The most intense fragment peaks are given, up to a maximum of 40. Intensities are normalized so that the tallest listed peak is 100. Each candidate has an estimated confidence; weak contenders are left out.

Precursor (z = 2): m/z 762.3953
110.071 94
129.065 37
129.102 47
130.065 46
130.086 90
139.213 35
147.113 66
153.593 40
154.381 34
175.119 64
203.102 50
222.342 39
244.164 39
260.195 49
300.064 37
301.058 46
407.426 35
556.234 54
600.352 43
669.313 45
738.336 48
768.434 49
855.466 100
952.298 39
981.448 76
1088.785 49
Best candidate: TTTDHISPAGPWLK 99%
Molecular formula: C69H106N18O21 | Precursor mass error: -1.3 ppm | Explained intensity: 63% | Source protein: Aconitate hydratase A (acnA, A0A0K2G845) | Position in protein: 563-576
Explained peaks:
y8	855.466
immonium H	110.071
y1-NH3	130.086
b10	981.448
y1	147.113
b5	556.234
b2	203.102
y7	768.434
y2	260.195
b7-H2O	738.336
y1-H2O	129.102
b6	669.313
y5	600.352
int(AG)	129.065

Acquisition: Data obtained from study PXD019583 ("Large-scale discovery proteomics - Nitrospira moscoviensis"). Organism(s): Nitrospira moscoviensis. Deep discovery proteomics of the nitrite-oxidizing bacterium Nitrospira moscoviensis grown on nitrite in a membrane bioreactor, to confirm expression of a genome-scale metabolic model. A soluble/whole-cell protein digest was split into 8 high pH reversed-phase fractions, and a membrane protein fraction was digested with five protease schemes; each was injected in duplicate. Sample conditions: run type: fraction series; strain: M-1; genome: NZ_CP011801.1; material: cells; medium: NOB mineral salts medium with nitrite; setting: membrane bioreactor, steady state; extract: soluble protein fraction, high pH reversed-phase fractionated; fraction: high pH fraction 8. Digestion protease: trypsin. The instrument used was Q Exactive.